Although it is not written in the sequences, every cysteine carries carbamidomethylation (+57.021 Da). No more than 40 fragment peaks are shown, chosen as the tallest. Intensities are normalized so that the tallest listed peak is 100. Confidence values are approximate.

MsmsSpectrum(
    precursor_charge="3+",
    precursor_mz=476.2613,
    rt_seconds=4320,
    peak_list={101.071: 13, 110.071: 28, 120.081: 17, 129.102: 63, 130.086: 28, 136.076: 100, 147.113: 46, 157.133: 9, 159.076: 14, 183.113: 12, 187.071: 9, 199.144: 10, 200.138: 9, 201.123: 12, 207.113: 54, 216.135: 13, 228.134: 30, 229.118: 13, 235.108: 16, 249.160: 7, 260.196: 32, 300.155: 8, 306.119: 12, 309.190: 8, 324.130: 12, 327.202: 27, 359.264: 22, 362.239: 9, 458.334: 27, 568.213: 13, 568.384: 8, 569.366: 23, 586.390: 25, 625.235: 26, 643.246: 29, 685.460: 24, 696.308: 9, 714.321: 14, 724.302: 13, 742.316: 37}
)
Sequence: EGHFDGVVQVVLK, high
Modifications: none | Elemental formula: C65H103N17O19 | Calculated mass: 1425.7616 Da | Precursor error: +0.3 ppm | Share of listed intensity explained: 68% | Backbone bonds with an ion: 9 of 12 | Protein: Pantothenate synthetase (panC, A0A6F8E888) | Taxon: Helicobacter pylori | Measured neutral mass: 1425.762 Da
Interpreted peaks:
101.07: imm(Q)
110.07: imm(H)
120.08: imm(F)
129.10: y1-H2O+
130.09: y1-NH3+
147.11: y1+
159.08: a2+
187.07: b2+
199.14: int. VV
200.14: int. VQ-CO
228.13: int. VQ
260.20: y2+
306.12: b3-H2O+
324.13: b3+
327.20: int. VVQ
359.26: y3+
458.33: y4+
568.21: b5-H2O+
569.37: y5-NH3+
586.39: y5+
625.24: b6-H2O+
643.25: b6+
685.46: y6+
714.32: a7+
724.30: b7-H2O+
742.32: b7+

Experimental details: Recorded for this sample: organism: Helicobacter pylori. The digest was prepared with trypsin.